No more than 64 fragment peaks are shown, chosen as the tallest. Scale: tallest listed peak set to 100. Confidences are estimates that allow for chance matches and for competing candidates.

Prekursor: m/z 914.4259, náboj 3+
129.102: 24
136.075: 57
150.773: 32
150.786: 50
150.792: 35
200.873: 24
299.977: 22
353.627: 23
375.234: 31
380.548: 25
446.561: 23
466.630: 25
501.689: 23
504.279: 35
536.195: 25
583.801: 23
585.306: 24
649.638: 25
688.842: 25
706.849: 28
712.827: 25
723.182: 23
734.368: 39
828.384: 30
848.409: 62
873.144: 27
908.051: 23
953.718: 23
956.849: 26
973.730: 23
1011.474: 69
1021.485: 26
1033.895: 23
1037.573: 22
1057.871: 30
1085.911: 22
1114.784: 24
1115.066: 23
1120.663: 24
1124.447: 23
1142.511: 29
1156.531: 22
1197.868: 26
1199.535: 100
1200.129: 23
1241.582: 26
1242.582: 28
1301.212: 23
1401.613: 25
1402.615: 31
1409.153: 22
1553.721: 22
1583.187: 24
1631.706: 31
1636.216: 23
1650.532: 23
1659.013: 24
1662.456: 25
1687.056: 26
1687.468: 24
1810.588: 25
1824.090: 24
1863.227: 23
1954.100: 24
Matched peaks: [(375.234, "y3 +SIR"), (734.368, "y6 +TEE"), (848.409, "y7 +N"), (1011.474, "y8 +Y"), (1142.511, "y9 +M"), (1199.535, "y10 +G"), (1401.613, "y12 +AM"), (504.279, "b4"), (1241.582, "b11"), (136.075, "imm(Y)"), (1242.582, "b11 isotope"), (1402.615, "y12 isotope")]
Best candidate: KFEVYSFEGPGVAMGMYNTEESIR
Posterior probability: 90%
Other contenders: none
Modifications: none
Formula: C122H181N29O39S2
Calculated monoisotopic mass: 2740.2513 Da
Share of listed intensity explained: 29%
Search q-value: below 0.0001
Measured neutral mass: 2740.256 Da
Residues the ladder does not order: K1-V4, Y5-G11, A13-M14, T19-E21, S22-R24

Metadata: The biological source of the sample is Chlamydomonas reinhardtii. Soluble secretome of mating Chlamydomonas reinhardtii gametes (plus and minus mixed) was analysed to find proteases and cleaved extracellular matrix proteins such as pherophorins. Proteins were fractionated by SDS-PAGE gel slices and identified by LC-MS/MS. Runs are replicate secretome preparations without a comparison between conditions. Protein digestion was performed with trypsin. Recorded on Orbitrap Fusion.